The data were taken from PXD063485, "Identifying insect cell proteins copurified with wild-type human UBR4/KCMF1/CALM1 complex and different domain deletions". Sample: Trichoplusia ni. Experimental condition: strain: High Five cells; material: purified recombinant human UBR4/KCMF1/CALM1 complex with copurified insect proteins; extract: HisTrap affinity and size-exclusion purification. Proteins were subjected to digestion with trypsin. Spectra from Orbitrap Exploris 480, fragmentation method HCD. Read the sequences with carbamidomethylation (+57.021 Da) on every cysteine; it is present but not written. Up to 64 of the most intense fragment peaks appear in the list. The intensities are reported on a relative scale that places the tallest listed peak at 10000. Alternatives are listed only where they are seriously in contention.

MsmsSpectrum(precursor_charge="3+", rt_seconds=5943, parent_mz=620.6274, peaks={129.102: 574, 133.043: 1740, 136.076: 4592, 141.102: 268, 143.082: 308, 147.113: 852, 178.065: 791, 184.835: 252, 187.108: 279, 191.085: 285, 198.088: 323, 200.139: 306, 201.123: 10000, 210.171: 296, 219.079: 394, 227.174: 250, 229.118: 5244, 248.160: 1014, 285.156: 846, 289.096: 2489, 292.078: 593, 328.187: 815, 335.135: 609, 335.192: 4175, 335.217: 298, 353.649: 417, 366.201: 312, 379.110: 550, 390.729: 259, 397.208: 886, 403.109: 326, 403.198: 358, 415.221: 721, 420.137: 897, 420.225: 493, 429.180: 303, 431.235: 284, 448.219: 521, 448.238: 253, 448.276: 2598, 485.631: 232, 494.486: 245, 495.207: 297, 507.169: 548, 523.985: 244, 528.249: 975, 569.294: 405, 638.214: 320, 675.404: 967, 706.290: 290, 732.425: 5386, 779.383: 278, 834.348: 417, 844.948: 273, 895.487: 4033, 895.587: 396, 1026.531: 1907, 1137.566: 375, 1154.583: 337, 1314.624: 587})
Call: DLVSMCQMYGNIISTK
Match confidence: 99%
Modifications: only the fixed ones | Formula: C78H130N20O26S3 | Calculated monoisotopic mass: 1858.8627 Da | Error: -1.3 ppm | Intensity explained: 87% | Backbone bonds with an ion: 13 of 15 | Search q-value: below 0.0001 | Protein's organism: Trichoplusia ni | Precursor neutral mass: 1858.860 Da | Order not fixed by the main ion series: D1-L2, N11-I12
Peak labels: 147.113: y1, 248.160: y2, 335.192: y3, 448.276: y4, 675.404: y6, 732.425: y7, 895.487: y8, 1026.531: y9, 1154.583: y10, 1314.624: y11, 229.118: b2, 328.187: b3, 415.221: b4, 706.290: b6, 834.348: b7, 129.102: y1-H2O, 1137.566: y10-NH3, 397.208: b4-H2O, 528.249: b5-H2O, 201.123: a2, 187.108: internal VS, 191.085: internal SM-CO, 219.079: internal SM, 227.174: internal II, 285.156: internal GNI, 289.096: internal CQ, 292.078: internal MC, 335.135: internal YGN, 379.110: internal SMC, 420.137: internal MCQ, 431.235: internal LVSM, 448.219: internal YGNI, 507.169: internal SMCQ, 133.043: C(cam) immonium, 136.076: Y immonium